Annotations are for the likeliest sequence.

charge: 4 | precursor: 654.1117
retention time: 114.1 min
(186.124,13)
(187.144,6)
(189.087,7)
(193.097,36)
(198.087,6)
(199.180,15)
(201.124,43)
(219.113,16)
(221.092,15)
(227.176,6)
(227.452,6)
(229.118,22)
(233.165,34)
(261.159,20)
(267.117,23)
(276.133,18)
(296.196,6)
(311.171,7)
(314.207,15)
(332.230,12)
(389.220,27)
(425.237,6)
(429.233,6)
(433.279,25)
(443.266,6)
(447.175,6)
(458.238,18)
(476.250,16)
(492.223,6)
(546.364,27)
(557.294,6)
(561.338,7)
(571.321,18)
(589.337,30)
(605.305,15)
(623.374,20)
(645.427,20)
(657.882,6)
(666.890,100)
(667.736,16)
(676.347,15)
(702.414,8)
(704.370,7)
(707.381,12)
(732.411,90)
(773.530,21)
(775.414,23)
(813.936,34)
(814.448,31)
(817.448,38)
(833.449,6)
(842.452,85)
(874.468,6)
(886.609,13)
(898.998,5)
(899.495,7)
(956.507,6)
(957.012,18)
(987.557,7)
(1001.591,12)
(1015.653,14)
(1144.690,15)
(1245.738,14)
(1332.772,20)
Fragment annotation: 332.230 (y3 +GKK), 433.279 (y4 +T), 546.364 (y5 +I), 645.427 (y6 +V), 773.530 (y7 +K), 886.609 (y8 +L), 1015.653 (y9 +E), 1144.690 (y10 +E), 1245.738 (y11 +T), 623.374 (y11 2+), 1332.772 (y12 +S), 666.890 (y12 2+), 732.411 (y13 2+ +M), 813.936 (y14 2+ +Y), 842.452 (y15 2+ +G), 898.998 (y16 2+ +L), 956.507 (y17 2+ +D), 261.159 (b2 +IF), 389.220 (b3 +Q), 476.250 (b4 +S), 589.337 (b5 +L), 702.414 (b6 +L), 817.448 (b7 +D), 987.557 (b9 +LG), 314.207 (y6-H2O 2+), 657.882 (y12-H2O 2+), 833.449 (y15-H2O 2+), 458.238 (b4-H2O), 571.321 (b5-H2O), 233.165 (a2), 561.338 (a5), 186.124 (internal-GK), 189.087 (internal-ST), 193.097 (internal-GY-CO), 199.180 (internal-LL-CO), 201.124 (internal-SL), 221.092 (internal-GY), 227.176 (internal-LL), 229.118 (internal-LD), 276.133 (internal-FQ), 429.233 (internal-SLLD), 447.175 (internal-STEE), 899.495 (y16 2+ isotope)
Sequence: IFQSLLDLGYMSTEELKVITGKK - 99%
Mods: none; Calculated monoisotopic mass: 2612.4135 Da; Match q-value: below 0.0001; From protein: Adenylyl-sulfate kinase (MXAN_4064, Q1D531); Position in protein: 166-188

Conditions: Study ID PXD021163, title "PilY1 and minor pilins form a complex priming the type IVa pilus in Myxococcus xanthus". Material from Myxococcus xanthus DK 1622 was analysed. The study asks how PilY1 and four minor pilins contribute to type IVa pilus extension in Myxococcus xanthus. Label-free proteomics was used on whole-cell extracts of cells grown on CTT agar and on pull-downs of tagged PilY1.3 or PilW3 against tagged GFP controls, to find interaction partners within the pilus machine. Experimental condition: strain: DK1622 derivative. Proteins were cut into peptides with trypsin. The measurements were made on Q Exactive.